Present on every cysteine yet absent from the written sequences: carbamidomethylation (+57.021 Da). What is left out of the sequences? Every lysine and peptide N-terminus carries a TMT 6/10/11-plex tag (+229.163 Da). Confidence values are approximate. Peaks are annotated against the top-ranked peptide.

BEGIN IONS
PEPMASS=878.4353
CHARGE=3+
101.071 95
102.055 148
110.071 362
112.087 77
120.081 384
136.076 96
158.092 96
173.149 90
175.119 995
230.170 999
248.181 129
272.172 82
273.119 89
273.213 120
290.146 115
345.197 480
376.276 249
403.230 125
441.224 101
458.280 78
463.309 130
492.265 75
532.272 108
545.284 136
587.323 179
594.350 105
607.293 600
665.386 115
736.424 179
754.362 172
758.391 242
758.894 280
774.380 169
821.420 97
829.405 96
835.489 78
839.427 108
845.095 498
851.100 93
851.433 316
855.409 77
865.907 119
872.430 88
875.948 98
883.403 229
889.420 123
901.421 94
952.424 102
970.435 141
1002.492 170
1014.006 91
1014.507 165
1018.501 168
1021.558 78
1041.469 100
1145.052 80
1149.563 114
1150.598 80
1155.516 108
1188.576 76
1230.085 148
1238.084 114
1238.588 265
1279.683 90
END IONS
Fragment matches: 175.119 [y1 +R], 290.146 [y2 +D], 403.230 [y3 +I], 532.272 [y4 +E], 1279.683 [y8], 875.948 [y13^2], 1014.006 [y15^2 +FE], 1145.052 [y17^2 +FD], 345.197 [b1 +D], 492.265 [b2 +F], 607.293 [b3 +D], 754.362 [b4 +F], 883.403 [b5 +E], 970.435 [b6 +S], 1041.469 [b7 +A], 1155.516 [b8 +N], 1230.085 [b17^2], 158.092 [y1-NH3], 273.119 [y2-NH3], 952.424 [b6-H2O], 855.409 [a5], 872.430 [parent-H2O^3], 101.071 [immonium Q], 102.055 [immonium E], 112.087 [immonium R-NH3], 120.081 [immonium F], 230.170 [tag ion], 1014.507 [y15^2 13C]
Proposed peptide: DFDFESANAQFNKEEIDR (99%)
Modified residues: only the fixed ones
Theoretical neutral mass: 2632.2811 Da
Error: +1.1 ppm
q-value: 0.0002
Precursor neutral mass: 2632.284 Da

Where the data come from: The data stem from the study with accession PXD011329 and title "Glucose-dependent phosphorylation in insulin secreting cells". Sample from Rattus norvegicus. Sample details: strain: INS-1E; material: cell lysate; medium: Krebs-Ringer bicarbonate HEPES buffer; extract: TiO2 phosphopeptide-enriched; multiplexed conditions: high glucose 16.7 mM and low glucose 2.5 mM at 5, 30 and 60 min. The proteins had been digested by trypsin. Tandem mass spectra were obtained on LTQ Orbitrap Elite.